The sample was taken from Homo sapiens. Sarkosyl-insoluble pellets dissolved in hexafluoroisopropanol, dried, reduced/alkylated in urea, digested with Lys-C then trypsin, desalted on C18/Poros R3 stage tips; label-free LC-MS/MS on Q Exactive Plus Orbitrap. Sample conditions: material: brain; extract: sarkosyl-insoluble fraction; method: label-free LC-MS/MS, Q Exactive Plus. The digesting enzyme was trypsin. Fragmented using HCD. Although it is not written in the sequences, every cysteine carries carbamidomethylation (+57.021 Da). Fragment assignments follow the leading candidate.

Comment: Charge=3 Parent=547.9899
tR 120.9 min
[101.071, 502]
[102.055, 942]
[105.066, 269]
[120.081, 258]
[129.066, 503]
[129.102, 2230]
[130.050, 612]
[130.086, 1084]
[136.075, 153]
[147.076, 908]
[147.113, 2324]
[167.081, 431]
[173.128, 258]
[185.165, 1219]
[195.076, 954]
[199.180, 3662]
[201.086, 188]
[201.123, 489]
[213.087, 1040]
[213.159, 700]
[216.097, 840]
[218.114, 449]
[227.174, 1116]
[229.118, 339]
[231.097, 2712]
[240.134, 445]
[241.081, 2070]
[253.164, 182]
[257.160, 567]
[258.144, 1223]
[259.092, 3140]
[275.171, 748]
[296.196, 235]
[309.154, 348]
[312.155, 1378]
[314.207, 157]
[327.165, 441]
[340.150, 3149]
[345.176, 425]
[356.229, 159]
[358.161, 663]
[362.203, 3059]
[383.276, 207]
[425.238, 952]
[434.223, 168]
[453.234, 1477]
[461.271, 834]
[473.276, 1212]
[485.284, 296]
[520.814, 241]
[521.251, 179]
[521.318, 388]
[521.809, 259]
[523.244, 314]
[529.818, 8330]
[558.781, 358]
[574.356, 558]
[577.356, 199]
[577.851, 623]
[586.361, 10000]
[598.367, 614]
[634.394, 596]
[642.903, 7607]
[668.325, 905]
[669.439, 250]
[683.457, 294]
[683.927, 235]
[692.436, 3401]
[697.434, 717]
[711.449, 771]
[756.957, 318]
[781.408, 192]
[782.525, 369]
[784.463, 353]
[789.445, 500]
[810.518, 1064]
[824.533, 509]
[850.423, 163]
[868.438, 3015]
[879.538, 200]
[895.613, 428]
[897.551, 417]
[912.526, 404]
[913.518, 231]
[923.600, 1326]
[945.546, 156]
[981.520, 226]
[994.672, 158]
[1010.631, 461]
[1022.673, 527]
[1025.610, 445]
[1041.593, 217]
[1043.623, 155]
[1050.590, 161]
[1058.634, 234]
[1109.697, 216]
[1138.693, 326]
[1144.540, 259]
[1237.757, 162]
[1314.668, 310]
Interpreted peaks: 147.113 = y1 | 275.171 = y2 | 362.203 = y3 | 461.271 = y4 | 574.356 = y5 | 789.445 = y7 | 945.546 = y8 | 473.276 = y8^2 | 1058.634 = y9 | 529.818 = y9^2 | 586.361 = y10^2 | 642.903 = y11^2 | 692.436 = y12^2 | 756.957 = y13^2 | 259.092 = b2 | 358.161 = b3 | 129.102 = y1-H2O | 130.086 = y1-NH3 | 257.160 = y2-H2O | 258.144 = y2-NH3 | 345.176 = y3-NH3 | 520.814 = y9-H2O^2 | 577.356 = y10-H2O^2 | 577.851 = y10-NH3^2 | 634.394 = y11-NH3^2 | 683.927 = y12-NH3^2 | 241.081 = b2-H2O | 340.150 = b3-H2O | 453.234 = b4-H2O | 1050.590 = b9-H2O | 102.055 = a1 | 231.097 = a2 | 185.165 = int. VL-CO | 199.180 = int. LI-CO | 201.123 = int. EV-CO | 213.159 = int. VL | 216.097 = int. SQ | 227.174 = int. LI | 229.118 = int. EV | 383.276 = int. ILR | 485.284 = int. LRSQ | 101.071 = Imm-Q
Best hit: EEVLILRSQLVSQK
Match probability: 99%
Modifications: none; Theoretical neutral mass: 1640.9461 Da; Mass error: +1.1 ppm; Intensity explained: 72%; Bond coverage: 12 of 13; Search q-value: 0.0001; Neutral mass: 1640.948 Da; Residues the ladder does not order: S8-Q9